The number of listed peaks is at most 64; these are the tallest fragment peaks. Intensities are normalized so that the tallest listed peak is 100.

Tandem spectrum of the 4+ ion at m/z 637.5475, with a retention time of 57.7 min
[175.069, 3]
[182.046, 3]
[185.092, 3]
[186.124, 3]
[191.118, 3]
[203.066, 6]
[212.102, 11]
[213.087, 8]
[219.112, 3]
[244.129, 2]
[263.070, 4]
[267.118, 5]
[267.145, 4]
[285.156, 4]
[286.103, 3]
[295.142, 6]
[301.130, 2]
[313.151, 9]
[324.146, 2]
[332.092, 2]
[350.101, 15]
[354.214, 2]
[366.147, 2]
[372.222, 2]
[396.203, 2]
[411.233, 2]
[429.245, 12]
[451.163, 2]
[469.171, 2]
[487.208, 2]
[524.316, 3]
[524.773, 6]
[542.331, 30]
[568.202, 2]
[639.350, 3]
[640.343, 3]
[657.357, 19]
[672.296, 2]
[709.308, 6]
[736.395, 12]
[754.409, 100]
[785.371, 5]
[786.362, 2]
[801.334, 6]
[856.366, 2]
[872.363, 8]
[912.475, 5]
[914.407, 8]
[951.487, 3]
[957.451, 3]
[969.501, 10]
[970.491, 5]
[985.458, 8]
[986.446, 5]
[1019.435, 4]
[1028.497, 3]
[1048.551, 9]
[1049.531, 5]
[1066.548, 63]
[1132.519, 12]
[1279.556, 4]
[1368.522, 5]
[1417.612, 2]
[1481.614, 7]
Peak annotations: {"175.069": "a2", "185.092": "internal PD-CO", "186.124": "internal GK", "191.118": "internal FA-CO", "203.066": "b2", "212.102": "internal PGG", "213.087": "internal PD", "219.112": "internal FA", "244.129": "y2", "263.070": "internal DM[Oxidation]", "286.103": "b3-CH4SO", "301.130": "internal HY", "313.151": "internal PGGT", "324.146": "internal WH", "332.092": "b3-H2O", "350.101": "b3", "354.214": "y3-H2O", "366.147": "internal M[Oxidation]FA", "372.222": "y3", "411.233": "y4-H2O", "429.245": "y4", "487.208": "internal WHY", "524.316": "y5-H2O", "524.773": "y11-H2O++", "542.331": "y5", "568.202": "b5", "639.350": "y6-H2O", "657.357": "y6", "736.395": "y7-H2O", "754.409": "y7", "912.475": "y9", "951.487": "y10-H2O", "969.501": "y10", "1048.551": "y11-H2O", "1049.531": "y11-NH3", "1066.548": "y11", "1368.522": "b11", "1417.612": "b12-CH4SO", "1481.614": "b12"}
Hits:
  SDM[Oxidation]FAENAWHYIPGGTPDLGKD[Dehydrated]K: 75%

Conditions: The sample under study is from Sordaria macrospora. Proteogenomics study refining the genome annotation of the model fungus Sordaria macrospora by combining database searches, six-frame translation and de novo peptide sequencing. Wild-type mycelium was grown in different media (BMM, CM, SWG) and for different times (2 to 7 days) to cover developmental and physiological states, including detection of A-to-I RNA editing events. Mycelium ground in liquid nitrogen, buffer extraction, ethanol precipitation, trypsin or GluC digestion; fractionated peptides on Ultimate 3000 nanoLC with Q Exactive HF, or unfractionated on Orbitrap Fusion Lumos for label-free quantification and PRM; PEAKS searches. Experimental condition: strain: R19027 (wild type); genotype: wild type; genome: PRJNA391581; material: mycelium; time: 7 days; medium: BMM liquid medium; method: trypsin digestion, pH 8. Digestion of the proteins employed trypsin.